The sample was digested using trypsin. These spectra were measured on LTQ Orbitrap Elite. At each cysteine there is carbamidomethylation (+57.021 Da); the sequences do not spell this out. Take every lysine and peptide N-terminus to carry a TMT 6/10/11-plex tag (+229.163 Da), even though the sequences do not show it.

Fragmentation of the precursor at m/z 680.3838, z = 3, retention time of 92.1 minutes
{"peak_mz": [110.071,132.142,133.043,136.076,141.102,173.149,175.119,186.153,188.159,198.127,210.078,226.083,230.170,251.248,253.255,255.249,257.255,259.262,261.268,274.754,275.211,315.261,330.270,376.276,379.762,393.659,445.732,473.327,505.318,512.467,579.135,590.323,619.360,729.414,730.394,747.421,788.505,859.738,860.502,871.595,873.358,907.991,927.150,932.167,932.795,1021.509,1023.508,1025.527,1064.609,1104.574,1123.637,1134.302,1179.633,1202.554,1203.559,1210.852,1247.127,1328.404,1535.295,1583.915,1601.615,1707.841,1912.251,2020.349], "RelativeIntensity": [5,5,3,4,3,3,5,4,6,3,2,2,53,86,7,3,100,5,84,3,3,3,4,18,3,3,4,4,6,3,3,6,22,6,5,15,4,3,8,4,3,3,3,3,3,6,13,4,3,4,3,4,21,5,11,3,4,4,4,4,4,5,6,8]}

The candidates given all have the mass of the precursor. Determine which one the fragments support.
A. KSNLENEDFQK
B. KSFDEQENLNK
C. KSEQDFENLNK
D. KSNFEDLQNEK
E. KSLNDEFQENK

Chosen: D (KSNFEDLQNEK). Matches among the b and y ions: 2 for A, 1 for B, 1 for C, 10 for D and 3 for E.

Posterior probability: 99%
Interpreted peaks:
ion	m/z
intact tag	230.170
y1	376.276
y2	505.318
b6(2+)	590.323
y3	619.360
y4-18	729.414
y4-17	730.394
y4	747.421
b3	788.505
y5	860.502
b5	1064.609
y7	1104.574
b6	1179.633